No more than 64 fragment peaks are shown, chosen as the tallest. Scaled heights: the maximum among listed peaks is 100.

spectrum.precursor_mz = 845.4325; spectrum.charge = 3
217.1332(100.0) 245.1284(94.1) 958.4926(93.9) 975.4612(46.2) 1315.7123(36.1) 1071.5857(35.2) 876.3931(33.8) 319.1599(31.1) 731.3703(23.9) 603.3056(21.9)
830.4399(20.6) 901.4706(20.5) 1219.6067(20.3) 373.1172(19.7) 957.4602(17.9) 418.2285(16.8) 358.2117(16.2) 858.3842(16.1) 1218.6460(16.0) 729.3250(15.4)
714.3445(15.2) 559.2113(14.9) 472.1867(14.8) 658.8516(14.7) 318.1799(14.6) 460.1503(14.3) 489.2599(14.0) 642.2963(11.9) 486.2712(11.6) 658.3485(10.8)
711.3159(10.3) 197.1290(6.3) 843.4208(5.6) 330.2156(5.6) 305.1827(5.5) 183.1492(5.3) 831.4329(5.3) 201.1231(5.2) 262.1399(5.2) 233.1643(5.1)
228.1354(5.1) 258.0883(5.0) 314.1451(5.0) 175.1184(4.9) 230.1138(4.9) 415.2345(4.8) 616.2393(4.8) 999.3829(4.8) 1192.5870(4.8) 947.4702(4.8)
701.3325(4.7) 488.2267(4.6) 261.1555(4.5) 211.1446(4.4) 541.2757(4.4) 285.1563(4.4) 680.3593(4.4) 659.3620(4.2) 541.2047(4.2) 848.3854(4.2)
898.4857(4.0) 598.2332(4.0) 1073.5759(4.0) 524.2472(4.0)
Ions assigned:
* 262.1399 = y2 +DK
* 319.1599 = y3 +G
* 418.2285 = y4 +V
* 489.2599 = y5 +A
* 603.3056 = y6 +N
* 731.3703 = y7 +Q
* 830.4399 = y8 +V
* 901.4706 = y9 +A
* 958.4926 = y10 +G
* 1071.5857 = y11 +I
* 1218.6460 = y12 +F
* 1315.7123 = y13 +P
* 658.3485 = y13^2
* 460.1503 = b4
* 559.2113 = b5 +V
* 616.2393 = b6 +G
* 729.3250 = b7 +L
* 876.3931 = b8 +F
* 975.4612 = b9 +V
* 714.3445 = y7-NH3
* 541.2047 = b5-H2O
* 598.2332 = b6-H2O
* 711.3159 = b7-H2O
* 858.3842 = b8-H2O
* 957.4602 = b9-H2O
* 701.3325 = a7
* 947.4702 = a9
* 197.1290 = internal-VP
* 217.1332 = internal-PF-CO
* 228.1354 = internal-VQ
* 245.1284 = internal-PF
* 258.0883 = internal-PC[+57.0215]
* 285.1563 = internal-NAV
* 314.1451 = internal-QNA
* 318.1799 = internal-GLF
* 358.2117 = internal-PFI
* 373.1172 = internal-PC[+57.0215]D
* 415.2345 = internal-PFIG
* 472.1867 = internal-PC[+57.0215]DV
* 486.2712 = internal-PFIGA
* 658.8516 = y13^2+i
Ranking:
#1 SPC[+57.0215]DVGLFVPFPFIGAVQNAVGDK (99%)
Molecular formula: C117H176N28O33S | Error: +3.2 ppm | From protein: Triose-phosphate isomerase (PTTT1_LOCUS27422, A0A8J9T7J1) | Residues: 75-98

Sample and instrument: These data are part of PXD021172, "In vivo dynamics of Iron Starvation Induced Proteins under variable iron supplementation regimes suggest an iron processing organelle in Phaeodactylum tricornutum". Sample from Phaeodactylum tricornutum. Digestion protease: trypsin. Recorded on Q Exactive Plus.